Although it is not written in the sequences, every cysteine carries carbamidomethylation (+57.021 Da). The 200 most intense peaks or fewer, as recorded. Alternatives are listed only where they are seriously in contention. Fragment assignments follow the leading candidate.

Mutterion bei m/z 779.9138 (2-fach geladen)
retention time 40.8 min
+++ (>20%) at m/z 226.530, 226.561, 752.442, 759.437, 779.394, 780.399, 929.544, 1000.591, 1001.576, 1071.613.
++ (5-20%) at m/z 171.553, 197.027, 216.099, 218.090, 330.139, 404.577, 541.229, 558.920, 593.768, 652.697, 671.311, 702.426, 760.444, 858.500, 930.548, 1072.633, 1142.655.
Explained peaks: y8 = 702.426 | y9 +G = 759.437 | y10 +V = 858.500 | y11 +A = 929.544 | y12 +A = 1000.591 | y13 +A = 1071.613 | y14 +A = 1142.655 | b3 +SGA = 216.099 | b4 +N = 330.139 | b7-H2O = 541.229 | y9 isotope = 760.444 | y11 isotope = 930.548
Proposed peptide: SGANSAAAAVGGAGVTGLK
Est. probability: 99%
Molecular formula: C64H111N21O24; Monoisotopic mass: 1557.8111 Da; Precursor mass error: +1.3 ppm; Bonds covered: 9 of 18; Neutral mass: 1557.813 Da

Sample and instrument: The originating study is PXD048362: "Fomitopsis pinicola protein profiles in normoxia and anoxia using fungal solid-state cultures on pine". The sample comes from Fomitopsis pinicola. Digestion: trypsin. Analysis was carried out on Orbitrap Exploris 480.